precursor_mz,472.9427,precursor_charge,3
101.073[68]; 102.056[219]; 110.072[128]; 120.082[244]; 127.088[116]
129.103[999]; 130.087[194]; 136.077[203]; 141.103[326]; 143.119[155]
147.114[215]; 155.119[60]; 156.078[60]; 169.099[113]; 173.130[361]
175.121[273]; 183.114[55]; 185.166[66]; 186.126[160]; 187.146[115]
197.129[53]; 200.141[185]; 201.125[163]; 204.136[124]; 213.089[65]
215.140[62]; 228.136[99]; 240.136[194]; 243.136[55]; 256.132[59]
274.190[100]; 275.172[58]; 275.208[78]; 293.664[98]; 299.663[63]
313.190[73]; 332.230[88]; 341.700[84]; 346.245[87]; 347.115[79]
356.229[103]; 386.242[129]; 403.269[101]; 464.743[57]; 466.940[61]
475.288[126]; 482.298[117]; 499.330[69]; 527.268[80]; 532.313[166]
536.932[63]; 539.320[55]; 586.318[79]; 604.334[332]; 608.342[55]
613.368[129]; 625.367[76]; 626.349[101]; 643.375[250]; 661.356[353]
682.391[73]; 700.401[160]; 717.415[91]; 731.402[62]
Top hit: K[Carbamidomethyl]SLLNSLEEAKK
Assignment confidence: 45%
Could also be: [Carbamidomethyl]-KSLLNSLEEAKK 45%
Protein match: Clusterin (Clu, Q06890) | Observed mass: 1415.806 Da
Ions assigned under the best match: 102.056: Imm-E, 129.103: y1-H2O, 130.087: y1-NH3, 147.114: y1, 256.132: b2-NH3, 275.208: y2, 293.664: y5-H2O^2, 341.700: b6-H2O^2, 346.245: y3, 386.242: b3, 466.940: parent-H2O^3, 475.288: y4, 482.298: b4-NH3, 499.330: b4, 586.318: y5-H2O, 604.334: y5, 613.368: b5, 682.391: b6-H2O, 700.401: b6, 717.415: y6

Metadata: Species sampled: Mus musculus. Sample conditions: strain: AML12; material: extracellular vesicles from hepatocyte conditioned medium; genotype: wild type; medium: serum-free medium; time: 48 h conditioning; extract: ultracentrifugation EV pellet. Peptides were produced with trypsin as the protease. Spectra were acquired on Q Exactive.